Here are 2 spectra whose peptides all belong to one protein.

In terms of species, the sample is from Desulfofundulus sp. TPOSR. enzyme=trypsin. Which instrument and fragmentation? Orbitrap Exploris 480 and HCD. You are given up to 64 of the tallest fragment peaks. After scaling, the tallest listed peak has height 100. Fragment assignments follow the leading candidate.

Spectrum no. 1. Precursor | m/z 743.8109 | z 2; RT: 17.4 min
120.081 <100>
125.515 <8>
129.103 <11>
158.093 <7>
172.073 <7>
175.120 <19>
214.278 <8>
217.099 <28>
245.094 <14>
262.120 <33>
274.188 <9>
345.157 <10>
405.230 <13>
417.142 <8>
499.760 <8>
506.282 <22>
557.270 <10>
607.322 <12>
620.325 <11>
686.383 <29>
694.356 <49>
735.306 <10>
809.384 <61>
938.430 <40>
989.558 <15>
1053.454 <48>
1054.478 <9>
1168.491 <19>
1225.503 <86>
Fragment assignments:
120.081,imm F
158.093,y1-NH3
172.073,int. NG
175.120,y1
245.094,b2-NH3
262.120,b2
274.188,y2
405.230,y3
417.142,b4-NH3
506.282,y4
607.322,y5
694.356,y6
735.306,precursor-NH3^2
809.384,y7
938.430,y8
1053.454,y9
1168.491,y10
1225.503,y11
Possible sequences:
1) FNGDDEDSTTMVR	confident

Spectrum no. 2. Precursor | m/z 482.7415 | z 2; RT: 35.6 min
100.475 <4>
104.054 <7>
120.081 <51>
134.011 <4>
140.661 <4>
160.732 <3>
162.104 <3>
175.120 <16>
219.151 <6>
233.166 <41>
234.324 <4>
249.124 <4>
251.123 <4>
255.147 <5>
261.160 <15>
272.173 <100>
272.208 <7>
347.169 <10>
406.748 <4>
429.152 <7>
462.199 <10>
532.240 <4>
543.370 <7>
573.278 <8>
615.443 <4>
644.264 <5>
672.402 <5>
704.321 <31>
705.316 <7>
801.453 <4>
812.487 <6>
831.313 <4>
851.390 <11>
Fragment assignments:
104.054,imm M
120.081,imm F
175.120,y1
233.166,a2
255.147,y2-NH3
261.160,b2
272.173,y2
573.278,y4
704.321,y5
851.390,y6
Possible sequences:
1) LFMWDPR	confident

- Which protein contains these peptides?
  Fe-S oxidoreductase (SAMN02745219_02671, A0A1M6JQL7, Desulfofundulus thermosubterraneus).

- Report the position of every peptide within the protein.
  LFMWDPR (168-174), FNGDDEDSTTMVR (212-224).

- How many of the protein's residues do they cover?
  20 of 417 residues, which is 5%.